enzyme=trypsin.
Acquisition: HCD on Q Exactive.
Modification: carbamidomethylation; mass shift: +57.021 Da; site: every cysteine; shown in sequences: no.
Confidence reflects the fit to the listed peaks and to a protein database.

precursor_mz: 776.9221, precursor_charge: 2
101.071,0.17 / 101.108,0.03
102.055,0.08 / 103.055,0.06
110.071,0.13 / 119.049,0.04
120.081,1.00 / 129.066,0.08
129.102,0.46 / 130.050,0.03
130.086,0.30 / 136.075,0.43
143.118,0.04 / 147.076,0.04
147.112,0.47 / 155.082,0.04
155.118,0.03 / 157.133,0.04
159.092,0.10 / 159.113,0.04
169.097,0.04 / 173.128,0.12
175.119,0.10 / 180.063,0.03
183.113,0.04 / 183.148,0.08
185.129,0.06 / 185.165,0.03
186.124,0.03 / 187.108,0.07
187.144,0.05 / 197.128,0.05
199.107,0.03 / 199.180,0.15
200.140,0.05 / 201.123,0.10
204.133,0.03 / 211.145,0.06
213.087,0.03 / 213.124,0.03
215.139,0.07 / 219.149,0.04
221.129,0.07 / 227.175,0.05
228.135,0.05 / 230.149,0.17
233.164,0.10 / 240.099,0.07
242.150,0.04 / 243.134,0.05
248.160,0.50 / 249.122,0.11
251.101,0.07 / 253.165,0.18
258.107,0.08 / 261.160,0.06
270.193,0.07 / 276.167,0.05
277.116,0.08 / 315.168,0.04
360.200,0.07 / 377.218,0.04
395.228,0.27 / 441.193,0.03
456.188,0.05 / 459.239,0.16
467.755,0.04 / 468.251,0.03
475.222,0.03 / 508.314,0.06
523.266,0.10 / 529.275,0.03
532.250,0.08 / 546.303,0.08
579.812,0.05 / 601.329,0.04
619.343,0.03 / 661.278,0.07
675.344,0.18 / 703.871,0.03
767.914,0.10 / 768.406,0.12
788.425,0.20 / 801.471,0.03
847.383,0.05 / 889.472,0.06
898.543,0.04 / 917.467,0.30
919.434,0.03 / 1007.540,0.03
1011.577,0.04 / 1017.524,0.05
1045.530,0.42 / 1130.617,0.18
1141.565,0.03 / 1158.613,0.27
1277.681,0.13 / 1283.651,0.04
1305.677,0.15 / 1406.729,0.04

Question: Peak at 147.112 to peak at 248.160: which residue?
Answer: Difference 101.048, in line with threonine (T) (residue mass 101.048).

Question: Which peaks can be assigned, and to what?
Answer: 120.08: Imm-F | 248.16: y2 | 147.11: y1 | 129.10: y1-H2O | 1045.53: b8 | 130.09: y1-NH3 | 917.47: b7 | 1158.61: b9 | 395.23: y3 | 788.43: b6 | 1130.62: a9 | 675.34: b5 | 253.17: b2-NH3 | 230.15: y2-H2O | 101.07: Imm-Q | 459.24: b7++ | 1305.68: b10 | 1277.68: a10 | 768.41: parent-NH3++ | 249.12: int FT | 233.16: int LF-CO | 523.27: b8++ | 767.91: parent-H2O++ | 258.11: int EQ | 546.30: b4 | 102.06: Imm-E | 277.12: int FE | 270.19: b2 | 221.13: int FT-CO | 240.10: int EQ-H2O | 215.14: int EL-CO | 508.31: y4 | 261.16: int LF | 889.47: a7 | 243.13: int EL | 579.81: b9++ | 1283.65: y10 | 1406.73: b11 | 242.15: int QL | 377.22: y3-H2O | 101.11: Imm-K | 619.34: y5-NH3 | 1007.54: y8 | 529.28: b4-NH3 | 703.87: b11++

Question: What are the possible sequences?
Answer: {"LRFEELEQLFTK": 0.99}

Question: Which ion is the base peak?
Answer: m/z 120.081, ion Imm-F, the immonium ion of phenylalanine.

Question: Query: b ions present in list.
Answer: b2, b4, b5, b6, b7, b8, b9, b10 and b11.

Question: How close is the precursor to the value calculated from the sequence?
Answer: The error is 0.0 ppm relative to the theoretical m/z of 776.9221.